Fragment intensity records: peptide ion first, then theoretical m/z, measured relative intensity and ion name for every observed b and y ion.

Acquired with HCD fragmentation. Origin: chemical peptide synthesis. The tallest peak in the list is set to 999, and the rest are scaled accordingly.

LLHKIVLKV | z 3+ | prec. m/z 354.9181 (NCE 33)
[118.086,245] [y1]
[227.175,83] [b2]
[246.181,999] [y2]
[246.668,22] [b4++]
[303.210,21] [b5++]
[352.745,21] [b6++]
[359.265,421] [y3]
[364.234,365] [b3]
[418.789,338] [y7++]
[458.334,185] [y4]
[475.331,115] [y8++]
[492.329,629] [b4]
[571.418,140] [y5]
[605.413,162] [b5]
[699.513,278] [y6]
[704.482,208] [b6]
[836.572,25] [y7]

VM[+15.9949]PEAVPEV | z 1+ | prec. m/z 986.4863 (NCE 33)
[247.111,681] [b2]
[344.182,777] [y3]
[443.250,200] [y4]
[473.206,251] [b4]
[544.244,999] [b5]
[643.312,341] [b6]
[740.383,76] [y7]

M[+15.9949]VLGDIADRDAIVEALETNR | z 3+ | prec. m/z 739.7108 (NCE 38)
[175.119,315] [y1]
[247.111,670] [b2]
[289.162,68] [y2]
[360.195,381] [b3]
[390.210,364] [y3]
[519.252,239] [y4]
[532.244,22] [b5]
[551.763,50] [b10++]
[632.336,238] [y5]
[693.870,517] [y12++]
[703.373,544] [y6]
[751.384,79] [y13++]
[786.902,168] [y14++]
[832.416,502] [y7]
[843.444,863] [y15++]
[900.958,168] [y16++]
[929.469,829] [y17++]
[931.484,448] [y8]
[986.011,999] [y18++]
[1035.545,140] [y19++]
[1044.568,137] [y9]
[1102.520,17] [b10]
[1115.605,199] [y10]
[1173.557,85] [b11]
[1230.632,129] [y11]
[1286.641,18] [b12]

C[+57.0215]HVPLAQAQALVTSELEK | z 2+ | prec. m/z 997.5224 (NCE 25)
[276.155,20] [y2]
[298.097,377] [b2]
[397.165,999] [b3]
[518.282,19] [y4]
[605.314,22] [y5]
[607.302,20] [b5]
[644.845,17] [b12++]
[678.339,49] [b6]
[706.362,89] [y6]
[799.443,70] [y15++]
[805.430,51] [y7]
[806.398,26] [b7]
[848.978,134] [y16++]
[877.435,23] [b8]
[924.470,24] [b17++]
[1117.610,51] [y10]
[1188.647,77] [y11]
[1189.615,25] [b11]
[1288.683,58] [b12]
[1316.706,93] [y12]
[1387.743,57] [y13]
[1597.880,830] [y15]
[1696.948,58] [y16]

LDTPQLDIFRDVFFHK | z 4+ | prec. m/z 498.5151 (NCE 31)
[147.113,374] [y1]
[229.118,458] [b2]
[284.172,210] [y2]
[330.166,129] [b3]
[427.219,55] [b4]
[431.240,84] [y3]
[474.756,50] [y7++]
[548.290,263] [y8++]
[554.631,478] [y13+++]
[555.277,356] [b5]
[578.309,123] [y4]
[588.314,60] [y14+++]
[604.832,539] [y9++]
[662.346,999] [y10++]
[718.888,601] [y11++]
[782.917,137] [y12++]
[831.444,185] [y13++]

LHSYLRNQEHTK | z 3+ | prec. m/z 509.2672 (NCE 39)
[147.113,477] [y1]
[248.160,406] [y2]
[251.150,999] [b2]
[338.182,88] [b3]
[385.219,139] [y3]
[501.246,206] [b4]
[594.810,176] [y9++]
[638.326,611] [y10++]
[706.855,115] [y11++]

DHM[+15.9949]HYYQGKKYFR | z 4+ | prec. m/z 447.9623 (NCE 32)
[175.119,216] [y1]
[243.129,26] [y3++]
[253.093,290] [b2]
[269.097,84] [b4++]
[307.176,77] [y4++]
[322.187,262] [y2]
[350.629,41] [b5++]
[363.866,24] [y8+++]
[371.224,25] [y5++]
[399.735,98] [y6++]
[400.129,100] [b3]
[418.221,66] [y9+++]
[432.161,21] [b6++]
[435.533,20] [b10+++]
[463.764,141] [y7++]
[463.907,129] [y10+++]
[485.251,999] [y3]
[512.919,52] [y11+++]
[537.187,207] [b4]
[545.296,525] [y8++]
[613.346,388] [y4]
[626.827,306] [y9++]
[695.357,28] [y10++]
[700.251,43] [b5]
[741.441,50] [y5]
[798.462,227] [y6]
[863.314,21] [b6]
[926.521,65] [y7]
[1089.584,22] [y8]

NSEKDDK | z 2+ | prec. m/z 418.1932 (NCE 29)
[147.113,999] [y1]
[202.082,109] [b2]
[262.140,632] [y2]
[331.125,31] [b3]
[361.172,272] [y6++]
[377.167,161] [y3]
[505.262,134] [y4]
[574.247,251] [b5]
[634.304,235] [y5]
[689.274,29] [b6]
[721.336,326] [y6]

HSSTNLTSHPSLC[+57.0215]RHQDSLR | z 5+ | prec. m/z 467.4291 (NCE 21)
[175.119,6] [y1]
[207.093,5] [b4++]
[225.098,66] [b2]
[264.114,20] [b5++]
[309.664,14] [y5++]
[312.130,25] [b3]
[320.656,13] [b6++]
[371.180,18] [b7++]
[375.235,19] [y3]
[413.178,101] [b4]
[456.898,110] [y11+++]
[483.225,9] [b9++]
[490.262,8] [y4]
[502.585,90] [y12+++]
[527.221,389] [b5]
[531.595,286] [y13+++]
[536.259,16] [y8++]
[565.278,999] [y14+++]
[592.801,11] [y9++]
[602.972,359] [y15+++]
[636.317,12] [y10++]
[640.305,39] [b6]
[640.987,53] [y16+++]
[684.844,176] [y11++]

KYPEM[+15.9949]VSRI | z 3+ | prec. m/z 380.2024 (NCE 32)
[132.102,34] [y1]
[195.113,11] [b3++]
[237.655,4] [y4++]
[259.634,14] [b4++]
[288.203,74] [y2]
[292.166,176] [b2]
[311.173,15] [y5++]
[333.152,19] [b5++]
[375.235,999] [y3]
[389.218,135] [b3]
[424.221,35] [y7++]
[474.303,741] [y4]
[518.261,290] [b4]
[621.339,47] [y5]
[665.296,27] [b5]
[750.381,14] [y6]

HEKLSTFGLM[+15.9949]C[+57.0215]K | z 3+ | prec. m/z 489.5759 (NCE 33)
[147.113,130] [y1]
[254.648,68] [b4++]
[267.109,330] [b2]
[284.135,58] [y4++]
[298.164,53] [b5++]
[307.143,351] [y2]
[312.646,16] [y5++]
[348.687,105] [b6++]
[395.204,128] [b3]
[422.222,34] [b7++]
[450.732,22] [b8++]
[454.179,355] [y3]
[507.274,32] [b9++]
[508.288,143] [b4]
[567.263,160] [y4]
[580.792,13] [b10++]
[595.320,77] [b5]
[600.809,15] [y10++]
[624.284,999] [y5]
[665.331,20] [y11++]
[696.367,59] [b6]
[771.353,342] [y6]
[843.436,17] [b7]
[872.400,54] [y7]
[900.457,25] [b8]
[959.432,49] [y8]
[1013.541,12] [b9]
[1072.517,18] [y9]